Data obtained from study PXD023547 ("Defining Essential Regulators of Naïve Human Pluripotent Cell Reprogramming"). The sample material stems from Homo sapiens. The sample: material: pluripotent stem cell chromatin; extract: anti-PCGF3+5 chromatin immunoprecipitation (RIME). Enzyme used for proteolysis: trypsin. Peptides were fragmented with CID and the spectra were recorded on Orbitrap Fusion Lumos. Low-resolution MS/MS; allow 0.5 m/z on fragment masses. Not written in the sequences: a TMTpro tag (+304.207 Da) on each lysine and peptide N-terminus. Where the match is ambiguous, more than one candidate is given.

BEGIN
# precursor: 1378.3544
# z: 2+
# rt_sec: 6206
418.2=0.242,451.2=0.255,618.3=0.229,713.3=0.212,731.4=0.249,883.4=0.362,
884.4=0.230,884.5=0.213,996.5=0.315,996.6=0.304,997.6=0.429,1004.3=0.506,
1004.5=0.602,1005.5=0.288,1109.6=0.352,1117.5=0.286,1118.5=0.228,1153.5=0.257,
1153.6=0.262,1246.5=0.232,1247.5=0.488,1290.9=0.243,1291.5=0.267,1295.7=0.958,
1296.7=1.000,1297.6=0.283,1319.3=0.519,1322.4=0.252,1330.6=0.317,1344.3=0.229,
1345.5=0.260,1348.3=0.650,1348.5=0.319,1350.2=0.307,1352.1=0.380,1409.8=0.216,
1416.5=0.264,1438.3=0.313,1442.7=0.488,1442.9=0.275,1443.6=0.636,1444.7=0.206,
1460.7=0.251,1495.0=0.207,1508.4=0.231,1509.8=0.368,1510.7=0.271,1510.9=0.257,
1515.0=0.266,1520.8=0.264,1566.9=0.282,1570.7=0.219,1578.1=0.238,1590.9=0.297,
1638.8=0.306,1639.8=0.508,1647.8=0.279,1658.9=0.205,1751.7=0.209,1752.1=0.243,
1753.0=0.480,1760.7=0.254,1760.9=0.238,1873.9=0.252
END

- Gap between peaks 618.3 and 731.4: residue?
  The residue matching the gap of 113.1 is leucine or isoleucine (L/I), residue mass 113.1.

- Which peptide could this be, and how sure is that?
  ILSISADIETIGEILKK (prob. 0.99)

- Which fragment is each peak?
  418.2: b1, 451.2: y1, 618.3: b3, 713.3: b4-H2O, 731.4: b4, 883.4: y2, 884.4: y2 M+1, 996.5: y3, 1004.5: b7, 1005.5: b7 M+1, 1109.6: y4, 1117.5: b8, 1118.5: b8 M+1, 1246.5: b9, 1295.7: y6, 1442.7: b11-H2O, 1460.7: b11, 1509.8: y8, 1510.7: y8 M+1, 1638.8: y9, 1752.1: y10

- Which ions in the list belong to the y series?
  y1, y2, y3, y4, y6, y8, y9 and y10.

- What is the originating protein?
  Heterogeneous nuclear ribonucleoprotein K (HNRNPK, P61978), residues 87 to 103.

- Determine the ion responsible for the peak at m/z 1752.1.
  That's y10 at m/z 1752.1, in other words the last 10 residues (IETIGEILKK), charge 1+.

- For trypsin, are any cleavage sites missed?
  1; cleavage was missed after K16.